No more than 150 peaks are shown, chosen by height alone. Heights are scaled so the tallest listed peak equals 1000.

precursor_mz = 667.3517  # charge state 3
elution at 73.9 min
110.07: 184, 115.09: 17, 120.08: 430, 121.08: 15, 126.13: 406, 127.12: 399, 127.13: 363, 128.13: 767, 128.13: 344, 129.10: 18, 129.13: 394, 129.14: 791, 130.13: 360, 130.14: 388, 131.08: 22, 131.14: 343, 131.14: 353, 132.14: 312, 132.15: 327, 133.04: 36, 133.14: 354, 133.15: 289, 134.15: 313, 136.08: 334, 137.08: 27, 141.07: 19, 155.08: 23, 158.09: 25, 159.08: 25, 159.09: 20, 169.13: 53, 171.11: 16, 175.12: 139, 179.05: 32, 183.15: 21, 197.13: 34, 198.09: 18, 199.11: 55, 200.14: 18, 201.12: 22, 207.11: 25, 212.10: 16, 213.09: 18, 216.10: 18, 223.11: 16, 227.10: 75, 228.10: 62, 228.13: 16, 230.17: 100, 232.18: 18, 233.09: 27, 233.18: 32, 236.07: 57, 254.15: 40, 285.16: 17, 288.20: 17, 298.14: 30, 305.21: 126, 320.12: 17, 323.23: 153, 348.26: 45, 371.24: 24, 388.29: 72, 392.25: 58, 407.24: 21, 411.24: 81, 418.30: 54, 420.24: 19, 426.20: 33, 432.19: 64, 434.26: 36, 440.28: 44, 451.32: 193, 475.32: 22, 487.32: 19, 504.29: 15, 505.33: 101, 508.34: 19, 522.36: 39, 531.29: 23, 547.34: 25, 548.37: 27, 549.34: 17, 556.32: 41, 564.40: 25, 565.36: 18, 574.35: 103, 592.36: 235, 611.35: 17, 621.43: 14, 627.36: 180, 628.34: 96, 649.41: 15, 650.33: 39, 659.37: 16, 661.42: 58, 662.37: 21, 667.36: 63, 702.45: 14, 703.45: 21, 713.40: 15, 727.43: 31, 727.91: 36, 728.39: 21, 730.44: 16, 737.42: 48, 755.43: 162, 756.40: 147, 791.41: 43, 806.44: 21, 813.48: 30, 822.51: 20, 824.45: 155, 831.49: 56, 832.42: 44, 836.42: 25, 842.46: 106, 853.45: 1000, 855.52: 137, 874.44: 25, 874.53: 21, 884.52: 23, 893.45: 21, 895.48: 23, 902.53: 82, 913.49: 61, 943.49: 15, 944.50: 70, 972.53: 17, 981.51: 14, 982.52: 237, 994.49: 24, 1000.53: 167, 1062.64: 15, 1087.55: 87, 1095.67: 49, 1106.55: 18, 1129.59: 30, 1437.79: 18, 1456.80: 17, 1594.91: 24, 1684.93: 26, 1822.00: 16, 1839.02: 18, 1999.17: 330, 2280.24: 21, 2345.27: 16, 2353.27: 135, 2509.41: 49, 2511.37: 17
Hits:
#1 [TMTpro]-SLSYSASFPEAQPGVR [high, 99%]
Modified residues: a TMTpro tag on the N-terminus
Formula: C83[13C]7H139N21[15N]2O28
Theoretical neutral mass: 1999.0335 Da
Explained intensity: 75%
Precursor neutral mass: 1999.033 Da
Residues the ladder does not order: Q12-V15
Peak labels: 853.45 y8+ | 129.14 reporter ion | 128.13 reporter ion | 120.08 immonium F | 126.13 reporter ion | 127.12 reporter ion | 129.13 reporter ion | 130.14 reporter ion | 127.13 reporter ion | 130.13 reporter ion | 133.14 reporter ion | 131.14 reporter ion | 128.13 reporter ion | 131.14 reporter ion | 136.08 immonium Y | 132.15 reporter ion | 134.15 reporter ion | 132.14 reporter ion | 133.15 reporter ion | 982.52 b7-H2O+ | 592.36 b3+ | 627.36 y6+ | 1000.53 b7+ | 755.43 b4+ | 824.45 b5-H2O+ | 756.40 y7+ | 175.12 y1+ | 305.21 tag ion | 842.46 b5+ | 574.35 b3-H2O+ | 505.33 b2+ | 1087.55 y10+ | 411.24 y4-NH3+ | 227.10 int PE | 667.36 p+++ | 913.49 b6+ | 392.25 b1+ | 199.11 int PE-CO | 737.42 b4-H2O+ | 556.32 y5+ | 254.15 int PGV | 426.20 int PEAQ | 727.43 a4+ | 298.14 int PEA | 1129.59 b8-H2O+ | 137.08 immonium Y isotope | 159.08 int SA | 158.09 y1-NH3+ | 836.42 y8-NH3+ | 155.08 int PG | 895.48 b6-H2O+ | 201.12 int LS | 131.08 int SA-CO | 487.32 b2-H2O+ | 141.07 int SA-H2O | 972.53 a7+ | 121.08 immonium F isotope

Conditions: Organism: Rattus norvegicus. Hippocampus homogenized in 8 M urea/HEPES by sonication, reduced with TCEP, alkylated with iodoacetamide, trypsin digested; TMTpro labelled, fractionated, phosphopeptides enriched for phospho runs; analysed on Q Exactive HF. Sample conditions: material: hippocampus; time: young adult (8 weeks old at start); tmt mix: ethanol gavage and water gavage rats; fraction: 2. Digestion: trypsin. MS/MS acquired on Q Exactive HF.